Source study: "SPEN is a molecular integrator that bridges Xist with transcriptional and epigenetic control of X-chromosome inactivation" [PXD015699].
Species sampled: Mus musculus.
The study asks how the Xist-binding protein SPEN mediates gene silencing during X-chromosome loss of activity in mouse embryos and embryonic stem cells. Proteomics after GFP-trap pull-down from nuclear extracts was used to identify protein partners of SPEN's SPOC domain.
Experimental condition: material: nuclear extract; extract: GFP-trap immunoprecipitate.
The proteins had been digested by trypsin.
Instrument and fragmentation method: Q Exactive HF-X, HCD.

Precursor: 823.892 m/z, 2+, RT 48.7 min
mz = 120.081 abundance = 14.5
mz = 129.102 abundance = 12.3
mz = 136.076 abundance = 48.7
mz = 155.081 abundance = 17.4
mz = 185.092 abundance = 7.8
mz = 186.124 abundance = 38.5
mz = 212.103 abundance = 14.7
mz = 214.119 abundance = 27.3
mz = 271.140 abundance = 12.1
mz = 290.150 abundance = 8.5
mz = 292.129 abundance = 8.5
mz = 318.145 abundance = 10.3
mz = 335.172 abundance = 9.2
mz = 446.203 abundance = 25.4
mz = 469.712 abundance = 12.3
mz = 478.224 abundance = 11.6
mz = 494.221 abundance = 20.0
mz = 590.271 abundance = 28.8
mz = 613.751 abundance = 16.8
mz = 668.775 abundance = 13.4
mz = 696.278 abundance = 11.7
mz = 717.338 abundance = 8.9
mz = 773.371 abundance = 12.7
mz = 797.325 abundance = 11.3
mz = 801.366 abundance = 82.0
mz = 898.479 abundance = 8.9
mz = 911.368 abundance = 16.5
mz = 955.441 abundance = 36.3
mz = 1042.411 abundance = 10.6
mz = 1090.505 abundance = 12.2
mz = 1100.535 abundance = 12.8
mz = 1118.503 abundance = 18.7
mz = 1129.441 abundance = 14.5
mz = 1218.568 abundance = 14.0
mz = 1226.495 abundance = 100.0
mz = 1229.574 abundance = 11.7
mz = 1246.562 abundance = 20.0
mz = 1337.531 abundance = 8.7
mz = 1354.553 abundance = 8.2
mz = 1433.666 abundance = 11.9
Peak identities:
- y9, 898.479
- y11 +SD, 1100.535
- y12 +E, 1229.574
- y14 +GF, 1433.666
- y14²⁺, 717.338
- b2 +NV, 214.119
- b3 +G, 271.140
- y1-H2O, 129.102
- a2, 186.124
- immonium F, 120.081
Interpretation: NVGFESDSGGAFKGFK [strong, 90%]
Modifications: none
Molecular formula: C74H107N19O24
Intensity explained: 20%
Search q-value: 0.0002
Protein: Nuclear pore complex protein Nup50 (Nup50, Q9JIH2)
Location: 47-62
Species: Mus musculus
Neutral mass: 1645.769 Da
Probable co-eluting peptide: RNSMTPNPGYQPSMNTSDMMGR, charge 3, m/z 824.69; its peaks: y4 494.221, b5 590.271, y6 696.278, y7 797.325, b7 801.366, y8 911.368, b9 955.441, y9 1042.411, b10 1118.503, y10 1129.441, y11 1226.495, b11 1246.562, y12 1354.553